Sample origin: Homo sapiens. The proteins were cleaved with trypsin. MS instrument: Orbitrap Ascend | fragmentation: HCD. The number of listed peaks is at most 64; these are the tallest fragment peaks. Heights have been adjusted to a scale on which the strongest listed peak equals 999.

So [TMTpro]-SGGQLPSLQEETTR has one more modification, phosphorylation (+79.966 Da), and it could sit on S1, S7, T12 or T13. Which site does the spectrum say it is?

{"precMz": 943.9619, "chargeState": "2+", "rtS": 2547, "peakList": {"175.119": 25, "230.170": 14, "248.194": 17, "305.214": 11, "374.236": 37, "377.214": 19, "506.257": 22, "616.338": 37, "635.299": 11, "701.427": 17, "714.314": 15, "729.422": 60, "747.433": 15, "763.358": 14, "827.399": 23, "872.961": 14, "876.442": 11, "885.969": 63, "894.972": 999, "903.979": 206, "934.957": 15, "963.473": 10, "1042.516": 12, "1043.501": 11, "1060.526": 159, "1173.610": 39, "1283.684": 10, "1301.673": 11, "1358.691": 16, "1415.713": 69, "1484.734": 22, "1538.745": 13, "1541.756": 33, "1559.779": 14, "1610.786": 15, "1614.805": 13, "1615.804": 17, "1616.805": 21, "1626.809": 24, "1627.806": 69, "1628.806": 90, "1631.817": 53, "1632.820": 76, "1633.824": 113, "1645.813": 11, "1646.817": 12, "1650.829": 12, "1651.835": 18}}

Modified at S1: [TMTpro]-S[Phospho]GGQLPSLQEETTR. With the modification on S1 there is a fit to y9+ at 1060.526, y10+ at 1173.610 and y13+ at 1415.713; with it on S7 there is not. For y9+ at 1060.526, y10+ at 1173.610 and y13+ at 1415.713, S1 gives a match and placement on T12 gives none. When tested against y9+ at 1060.526, y10+ at 1173.610 and y13+ at 1415.713, the placement at S1 holds and the placement at T13 does not.

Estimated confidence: confident, 99%
Interpreted peaks:
m/z 175.12: y1+ +R
m/z 377.21: y3+ +TT
m/z 506.26: y4+ +E
m/z 635.30: y5+ +E
m/z 763.36: y6+ +Q
m/z 876.44: y7+ +L
m/z 963.47: y8+ +S
m/z 1060.53: y9+ +P
m/z 1173.61: y10+ +L
m/z 1301.67: y11+ +Q
m/z 1358.69: y12+ +G
m/z 1415.71: y13+ +G
m/z 714.31: b4+
m/z 827.40: b5+ +L
m/z 1042.52: y9-H2O+
m/z 1043.50: y9-NH3+
m/z 616.34: b4-H3PO4+
m/z 729.42: b5-H3PO4+
m/z 1283.68: b10-H3PO4+
m/z 894.97: p-H3PO4++
m/z 934.96: p-H2O++
m/z 305.21: intact tag